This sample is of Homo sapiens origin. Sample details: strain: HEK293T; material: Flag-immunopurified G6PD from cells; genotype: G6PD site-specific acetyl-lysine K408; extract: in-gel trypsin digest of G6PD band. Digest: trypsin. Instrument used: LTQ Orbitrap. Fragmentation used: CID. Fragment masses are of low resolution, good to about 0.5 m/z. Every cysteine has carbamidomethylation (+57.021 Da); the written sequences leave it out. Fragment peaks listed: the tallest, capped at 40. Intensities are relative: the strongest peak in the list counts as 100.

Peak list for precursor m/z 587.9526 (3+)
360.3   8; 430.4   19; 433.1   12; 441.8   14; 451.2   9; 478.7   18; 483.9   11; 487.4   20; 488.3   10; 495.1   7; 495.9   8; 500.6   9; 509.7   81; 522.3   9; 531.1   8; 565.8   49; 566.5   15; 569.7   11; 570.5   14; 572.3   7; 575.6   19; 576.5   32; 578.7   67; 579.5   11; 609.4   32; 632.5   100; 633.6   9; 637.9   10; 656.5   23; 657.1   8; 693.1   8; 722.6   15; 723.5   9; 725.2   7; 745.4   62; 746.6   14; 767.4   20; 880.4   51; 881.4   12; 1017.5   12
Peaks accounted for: 360.3 y3; 441.8 y8²⁺; 509.7 b9²⁺; 565.8 b10²⁺; 632.5 y6; 633.6 y6+i; 637.9 b12²⁺; 693.1 b13-H2O²⁺; 745.4 y7; 767.4 b7; 880.4 b8; 881.4 b8+i; 1017.5 b9
Sequence: LNSHM[Oxidation]N[Ammonia-loss]ALHLGSQANR
ID confidence: 20%
Also possible: LN[Ammonia-loss]SHM[Oxidation]NALHLGSQANR (15%); something else (65%)
Localization is not certain.
Precursor neutral mass: 1760.836 Da